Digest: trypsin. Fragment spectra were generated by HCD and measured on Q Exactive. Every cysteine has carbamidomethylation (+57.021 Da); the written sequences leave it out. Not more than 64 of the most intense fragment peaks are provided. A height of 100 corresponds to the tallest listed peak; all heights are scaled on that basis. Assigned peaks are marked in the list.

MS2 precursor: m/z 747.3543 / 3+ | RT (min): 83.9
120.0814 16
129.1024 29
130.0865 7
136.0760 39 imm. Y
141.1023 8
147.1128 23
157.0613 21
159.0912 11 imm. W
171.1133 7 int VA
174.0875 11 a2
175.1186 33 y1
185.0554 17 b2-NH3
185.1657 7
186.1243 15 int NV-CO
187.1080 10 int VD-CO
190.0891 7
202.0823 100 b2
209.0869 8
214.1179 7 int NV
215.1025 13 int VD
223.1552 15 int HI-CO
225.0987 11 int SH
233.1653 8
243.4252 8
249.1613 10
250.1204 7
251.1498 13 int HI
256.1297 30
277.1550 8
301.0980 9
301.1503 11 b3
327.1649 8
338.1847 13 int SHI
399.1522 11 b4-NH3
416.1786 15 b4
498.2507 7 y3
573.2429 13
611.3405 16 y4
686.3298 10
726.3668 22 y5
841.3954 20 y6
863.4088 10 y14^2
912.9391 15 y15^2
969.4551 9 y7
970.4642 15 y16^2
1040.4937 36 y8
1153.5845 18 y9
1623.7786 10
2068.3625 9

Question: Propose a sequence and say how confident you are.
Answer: SNVDVANYSHIAQN[Deamidated]DLWHR
Reliability: 99%
Runners-up: none in contention

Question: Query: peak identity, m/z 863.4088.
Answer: The identity of the m/z 863.4088 peak is y14^2: the last 14 residues (ANYSHIAQNDLWHR), charge 2+.

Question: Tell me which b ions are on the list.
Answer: b2, b3 and b4.

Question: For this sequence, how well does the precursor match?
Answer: Computed m/z 747.3542, giving +0.2 ppm error.